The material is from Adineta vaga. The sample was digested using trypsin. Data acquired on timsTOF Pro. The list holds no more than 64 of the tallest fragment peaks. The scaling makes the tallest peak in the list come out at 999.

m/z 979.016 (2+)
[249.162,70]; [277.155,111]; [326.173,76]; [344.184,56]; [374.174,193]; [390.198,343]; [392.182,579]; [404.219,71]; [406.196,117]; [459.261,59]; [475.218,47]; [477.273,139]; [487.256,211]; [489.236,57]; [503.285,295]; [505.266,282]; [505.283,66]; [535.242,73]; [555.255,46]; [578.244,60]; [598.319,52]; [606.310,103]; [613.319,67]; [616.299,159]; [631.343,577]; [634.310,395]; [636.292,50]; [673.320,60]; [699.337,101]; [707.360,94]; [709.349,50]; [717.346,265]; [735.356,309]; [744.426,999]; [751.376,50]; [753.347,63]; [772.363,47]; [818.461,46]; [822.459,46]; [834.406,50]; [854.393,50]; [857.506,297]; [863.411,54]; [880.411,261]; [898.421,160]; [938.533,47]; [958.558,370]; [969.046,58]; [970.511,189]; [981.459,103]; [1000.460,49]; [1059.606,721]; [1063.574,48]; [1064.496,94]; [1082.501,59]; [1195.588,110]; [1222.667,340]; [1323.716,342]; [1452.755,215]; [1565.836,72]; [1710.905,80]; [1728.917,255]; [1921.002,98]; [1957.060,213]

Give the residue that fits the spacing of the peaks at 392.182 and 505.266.
Observed difference: 113.084. Matching residue: leucine or isoleucine (L/I). Residue mass: 113.084.

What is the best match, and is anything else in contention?
EVYLETYTTILQIDQK (confidence 99%)

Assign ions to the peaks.
m/z 249.162: int. YL-28
m/z 277.155: int. YL
m/z 326.173: int. LET-18
m/z 344.184: int. LET
m/z 374.174: b3-18
m/z 390.198: y3
m/z 392.182: b3
m/z 406.196: int. YLE
m/z 477.273: a4
m/z 487.256: b4-18
m/z 503.285: y4
m/z 505.266: b4
m/z 606.310: a5
m/z 616.299: b5-18
m/z 631.343: y5
m/z 634.310: b5
m/z 707.360: a6
m/z 717.346: b6-18
m/z 735.356: b6
m/z 744.426: y6
m/z 857.506: y7
m/z 880.411: b7-18
m/z 898.421: b7
m/z 958.558: y8
m/z 981.459: b8-18
m/z 1059.606: y9
m/z 1082.501: b9-18
m/z 1195.588: b10-18
m/z 1222.667: y10
m/z 1323.716: y11
m/z 1452.755: y12
m/z 1565.836: y13
m/z 1710.905: y14-18
m/z 1728.917: y14

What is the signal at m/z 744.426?
Assignment for m/z 744.426: y6, i.e. the last 6 residues (LQIDQK), charge 1+.

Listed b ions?
b3, b4, b5, b6 and b7.

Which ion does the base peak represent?
The ion at m/z 744.426 is y6, corresponding to the last 6 residues (LQIDQK), charge 1+.

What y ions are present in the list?
y3, y4, y5, y6, y7, y8, y9, y10, y11, y12, y13 and y14.